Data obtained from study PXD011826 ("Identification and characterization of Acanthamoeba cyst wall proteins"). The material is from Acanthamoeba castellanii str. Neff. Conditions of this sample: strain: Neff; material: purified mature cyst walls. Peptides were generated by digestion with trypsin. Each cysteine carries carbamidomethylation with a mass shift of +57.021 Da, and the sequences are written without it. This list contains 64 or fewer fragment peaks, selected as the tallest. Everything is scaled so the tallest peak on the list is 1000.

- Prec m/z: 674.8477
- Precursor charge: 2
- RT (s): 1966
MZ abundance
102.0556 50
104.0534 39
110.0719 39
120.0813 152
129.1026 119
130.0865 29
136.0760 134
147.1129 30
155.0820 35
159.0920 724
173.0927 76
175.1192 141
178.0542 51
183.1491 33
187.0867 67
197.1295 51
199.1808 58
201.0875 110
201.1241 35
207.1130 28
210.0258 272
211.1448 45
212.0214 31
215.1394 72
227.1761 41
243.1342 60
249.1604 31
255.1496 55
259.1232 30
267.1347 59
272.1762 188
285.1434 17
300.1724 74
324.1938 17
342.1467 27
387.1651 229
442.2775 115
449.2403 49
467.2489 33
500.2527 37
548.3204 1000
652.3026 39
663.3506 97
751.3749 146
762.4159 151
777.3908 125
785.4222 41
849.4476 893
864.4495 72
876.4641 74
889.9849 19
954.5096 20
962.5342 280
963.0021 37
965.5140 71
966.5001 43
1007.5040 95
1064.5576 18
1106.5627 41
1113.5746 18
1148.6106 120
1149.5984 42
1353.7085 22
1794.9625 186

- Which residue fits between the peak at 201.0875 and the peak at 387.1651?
  The step is 186.0776; tryptophan (W) has residue mass 186.0793 and matches it.

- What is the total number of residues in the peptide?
  11 amino acid residues.

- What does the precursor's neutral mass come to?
  A neutral mass of 1347.681 Da follows from (m/z − 1.00728) × 2.

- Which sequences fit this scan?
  {"AEWLSVDPYLR": "almost certain"}

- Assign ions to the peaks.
  102.06 = imm. E | 136.08 = imm. Y | 159.09 = imm. W | 173.09 = a2 | 175.12 = y1 | 201.09 = b2 | 201.12 = int(LS) | 272.18 = int(WL-CO) | 300.17 = int(WL) | 387.17 = b3 | 500.25 = b4 | 548.32 = y4 | 663.35 = y5 | 762.42 = y6 | 849.45 = y7 | 962.53 = y8 | 1148.61 = y9

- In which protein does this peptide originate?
  Zincbinding dehydrogenase family oxidoreductase (ACA1_314990, L8H100), residues 46 to 56.

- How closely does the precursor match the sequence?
  -1.1 ppm, based on a calculated m/z of 674.8484.

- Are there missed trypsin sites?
  Missed sites: 0.